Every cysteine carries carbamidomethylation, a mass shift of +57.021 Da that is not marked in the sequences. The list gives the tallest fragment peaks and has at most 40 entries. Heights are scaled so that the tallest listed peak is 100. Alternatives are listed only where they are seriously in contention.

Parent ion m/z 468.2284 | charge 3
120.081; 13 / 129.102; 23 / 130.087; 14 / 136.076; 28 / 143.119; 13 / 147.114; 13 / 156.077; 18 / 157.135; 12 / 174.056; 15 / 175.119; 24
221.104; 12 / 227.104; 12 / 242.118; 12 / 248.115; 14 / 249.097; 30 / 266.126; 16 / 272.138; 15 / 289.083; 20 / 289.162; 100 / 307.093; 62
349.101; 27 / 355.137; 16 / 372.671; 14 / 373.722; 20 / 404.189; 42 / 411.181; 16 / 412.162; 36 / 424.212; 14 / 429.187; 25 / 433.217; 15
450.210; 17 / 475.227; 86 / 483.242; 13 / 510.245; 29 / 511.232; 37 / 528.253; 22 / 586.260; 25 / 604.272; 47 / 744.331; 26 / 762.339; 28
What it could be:
- QHYVLGTEADNR (0.99)
Modifications: none
Elemental formula: C59H91N19O21
Theoretical neutral mass: 1401.6637 Da
Precursor mass error: -0.2 ppm
Protein: Pectin lyase 2 (pel2, Q2TXS4)
Protein's organism: Aspergillus oryzae
Observed mass: 1401.663 Da
Residues the ladder does not order: Q1-H2, G6-T7
Interpreted peaks: [(136.076, "immonium Y"), (175.119, "y1"), (248.115, "b2-H2O"), (249.097, "b2-NH3"), (266.126, "b2"), (272.138, "y2-NH3"), (289.162, "y2"), (372.671, "y7-H2O 2+"), (404.189, "y3"), (411.181, "b3-H2O"), (412.162, "b3-NH3"), (429.187, "b3"), (475.227, "y4"), (510.245, "b4-H2O"), (511.232, "b4-NH3"), (528.253, "b4"), (586.260, "y5-H2O"), (604.272, "y5"), (744.331, "y7-H2O"), (762.339, "y7")]

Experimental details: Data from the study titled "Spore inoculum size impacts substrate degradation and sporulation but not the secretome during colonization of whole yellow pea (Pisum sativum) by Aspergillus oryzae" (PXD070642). Species listed for the study: Lathyrus oleraceus and Aspergillus oryzae RIB40. Conditions of this sample: material: aqueous extract of colonized pea; time: 7 days; medium: whole yellow pea (solid-state fermentation). Protease used: trypsin. MS/MS acquired on Orbitrap Exploris 480.